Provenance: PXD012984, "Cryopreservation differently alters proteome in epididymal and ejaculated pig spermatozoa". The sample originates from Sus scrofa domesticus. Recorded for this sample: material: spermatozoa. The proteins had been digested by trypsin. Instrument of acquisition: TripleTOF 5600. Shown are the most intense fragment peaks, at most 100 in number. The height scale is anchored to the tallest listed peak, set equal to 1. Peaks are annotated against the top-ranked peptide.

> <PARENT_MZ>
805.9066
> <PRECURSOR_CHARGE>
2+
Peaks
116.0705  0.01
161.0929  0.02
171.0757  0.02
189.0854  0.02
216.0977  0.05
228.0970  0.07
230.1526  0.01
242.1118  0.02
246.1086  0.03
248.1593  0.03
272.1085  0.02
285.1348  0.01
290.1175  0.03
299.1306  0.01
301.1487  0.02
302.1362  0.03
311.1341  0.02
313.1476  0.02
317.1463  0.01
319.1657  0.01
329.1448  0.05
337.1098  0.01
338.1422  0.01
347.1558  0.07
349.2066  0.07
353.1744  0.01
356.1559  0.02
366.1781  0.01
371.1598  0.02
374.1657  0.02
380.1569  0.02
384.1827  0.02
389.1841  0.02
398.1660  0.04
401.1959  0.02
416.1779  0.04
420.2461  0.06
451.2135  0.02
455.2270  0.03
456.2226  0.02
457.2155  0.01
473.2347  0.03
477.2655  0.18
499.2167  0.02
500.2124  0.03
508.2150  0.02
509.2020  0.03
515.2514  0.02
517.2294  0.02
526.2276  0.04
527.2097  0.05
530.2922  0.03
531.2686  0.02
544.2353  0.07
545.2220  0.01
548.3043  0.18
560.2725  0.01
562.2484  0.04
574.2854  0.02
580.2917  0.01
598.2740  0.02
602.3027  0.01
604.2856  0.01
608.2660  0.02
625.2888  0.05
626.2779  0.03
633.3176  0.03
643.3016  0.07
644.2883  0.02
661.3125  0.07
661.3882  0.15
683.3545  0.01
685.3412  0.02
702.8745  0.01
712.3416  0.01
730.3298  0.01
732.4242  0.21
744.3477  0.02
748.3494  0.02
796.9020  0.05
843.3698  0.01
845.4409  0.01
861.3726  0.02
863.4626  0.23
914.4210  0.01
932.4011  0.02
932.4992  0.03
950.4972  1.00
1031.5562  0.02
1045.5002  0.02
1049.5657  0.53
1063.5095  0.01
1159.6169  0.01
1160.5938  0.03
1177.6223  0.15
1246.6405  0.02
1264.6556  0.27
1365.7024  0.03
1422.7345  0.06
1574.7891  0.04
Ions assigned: 248.1593: y2, 349.2066: y3, 420.2461: y4, 477.2655: y5, 548.3043: y6, 661.3882: y7, 732.4242: y8, 863.4626: y9, 950.4972: y10, 1049.5657: y11, 1177.6223: y12, 1264.6556: y13, 1365.7024: y14, 683.3545: y14++, 1422.7345: y15, 189.0854: b2, 246.1086: b3, 347.1558: b4, 562.2484: b6, 661.3125: b7, 748.3494: b8, 1063.5095: b11, 230.1526: y2-H2O, 530.2922: y6-H2O, 1031.5562: y11-H2O, 1159.6169: y12-H2O, 1160.5938: y12-NH3, 1246.6405: y13-H2O, 171.0757: b2-H2O, 228.0970: b3-H2O, 329.1448: b4-H2O, 416.1779: b5-H2O, 544.2353: b6-H2O, 545.2220: b6-NH3, 643.3016: b7-H2O, 644.2883: b7-NH3, 730.3298: b8-H2O, 861.3726: b9-H2O, 1045.5002: b11-H2O, 161.0929: a2, 633.3176: a7, 796.9020: prec-H2O++, 216.0977: int. SQ, 272.1085: int. SMA-H2O, 290.1175: int. SMA, 301.1487: int. AGAT, 317.1463: int. TSQ, 374.1657: int. GTSQ, 389.1841: int. VSMA
Match: STGTSQVSMALAGATTK
How sure: very strong
Alternative assignments: none close
Modifications: none; Theoretical neutral mass: 1609.7981 Da; Mass error: +0.3 ppm; Matched intensity: 81%; Residues the ladder does not order: S1-T2, T16-K17